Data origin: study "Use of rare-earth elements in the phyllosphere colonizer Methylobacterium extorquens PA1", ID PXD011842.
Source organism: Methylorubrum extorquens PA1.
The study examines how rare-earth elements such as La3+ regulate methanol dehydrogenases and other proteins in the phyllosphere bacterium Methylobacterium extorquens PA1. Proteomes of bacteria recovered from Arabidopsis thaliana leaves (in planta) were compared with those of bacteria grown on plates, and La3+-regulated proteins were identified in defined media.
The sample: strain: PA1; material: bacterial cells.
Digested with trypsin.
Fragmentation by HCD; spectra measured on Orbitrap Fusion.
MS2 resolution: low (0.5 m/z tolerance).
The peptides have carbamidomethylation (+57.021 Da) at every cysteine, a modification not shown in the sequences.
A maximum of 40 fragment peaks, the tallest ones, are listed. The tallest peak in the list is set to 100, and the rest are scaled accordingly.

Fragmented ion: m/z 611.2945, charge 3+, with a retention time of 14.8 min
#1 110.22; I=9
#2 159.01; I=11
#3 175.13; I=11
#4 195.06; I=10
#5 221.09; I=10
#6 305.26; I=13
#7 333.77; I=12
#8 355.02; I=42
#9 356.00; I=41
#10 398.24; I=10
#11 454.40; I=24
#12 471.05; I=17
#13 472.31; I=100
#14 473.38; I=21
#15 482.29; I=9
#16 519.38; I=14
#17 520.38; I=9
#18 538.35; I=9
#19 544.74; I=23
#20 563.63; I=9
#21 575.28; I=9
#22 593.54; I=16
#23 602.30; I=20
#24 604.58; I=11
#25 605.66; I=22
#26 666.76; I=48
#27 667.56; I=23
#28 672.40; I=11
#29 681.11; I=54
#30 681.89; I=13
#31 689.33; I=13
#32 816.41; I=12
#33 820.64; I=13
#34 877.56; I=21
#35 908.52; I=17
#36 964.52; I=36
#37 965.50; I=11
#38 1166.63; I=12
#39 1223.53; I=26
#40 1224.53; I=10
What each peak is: 175.13 y1 | 472.31 y4 | 305.26 y5++ | 666.76 y6 | 333.77 y6++ | 398.24 y7++ | 604.58 y11++ | 816.41 y15++ | 544.74 y15+++ | 908.52 b9 | 519.38 b10++ | 1166.63 b11 | 1223.53 b12 | 681.11 b13++ | 820.64 b16-H2O++ | 605.66 precursor-H2O+++ | 110.22 immonium H | 473.38 y4 M+1 | 667.56 y6 M+1 | 1224.53 b12 M+1
Best candidate: AENRPGPADEEGHPTVR, 99%
Mods: none
Formula: C75H118N26O28
Theoretical neutral mass: 1830.8609 Da
Intensity explained: 57%
Cleavages seen: 8 of 16
Measured neutral mass: 1830.862 Da